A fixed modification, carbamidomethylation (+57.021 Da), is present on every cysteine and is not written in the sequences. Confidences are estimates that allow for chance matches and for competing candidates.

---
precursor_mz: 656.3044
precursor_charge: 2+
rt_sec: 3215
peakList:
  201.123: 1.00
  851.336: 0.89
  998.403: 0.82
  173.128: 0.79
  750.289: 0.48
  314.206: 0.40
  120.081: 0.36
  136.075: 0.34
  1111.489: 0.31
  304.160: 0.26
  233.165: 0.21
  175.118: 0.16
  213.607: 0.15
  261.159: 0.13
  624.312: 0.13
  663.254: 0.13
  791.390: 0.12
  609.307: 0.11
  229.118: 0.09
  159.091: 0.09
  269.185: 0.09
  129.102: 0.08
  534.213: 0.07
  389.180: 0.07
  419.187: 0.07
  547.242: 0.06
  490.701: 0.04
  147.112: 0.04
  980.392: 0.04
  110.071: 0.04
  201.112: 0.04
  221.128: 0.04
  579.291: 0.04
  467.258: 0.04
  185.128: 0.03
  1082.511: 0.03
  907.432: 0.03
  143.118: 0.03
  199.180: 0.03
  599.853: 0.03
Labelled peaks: 175.12: y1 +R; 304.16: y2 +E; 419.19: y3 +D; 534.21: y4 +D; 663.25: y5 +E; 750.29: y6 +S; 851.34: y7 +T; 998.40: y8 +F; 1111.49: y9 +L; 201.12: b2 +SL; 314.21: b3 +L; 980.39: y8-H2O; 490.70: y8-H2O 2+; 547.24: y9-H2O 2+; 173.13: a2; 233.17: internal-LF-CO; 261.16: internal-LF; 120.08: Imm-F
Candidate: SLLFTSEDDER [0.99]
Formula: C55H86N14O23
Monoisotopic mass: 1310.5990 Da
Error: -3.6 ppm
Matched intensity: 79%
Cleavages seen: 9 of 10
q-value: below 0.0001
Measured neutral mass: 1310.594 Da
Residues whose order the peaks leave open: S1-L2

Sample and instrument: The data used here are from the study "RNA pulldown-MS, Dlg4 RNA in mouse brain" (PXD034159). In terms of species, the sample is from Mus musculus. The proteins were cleaved with trypsin. Source instrument: Q Exactive HF.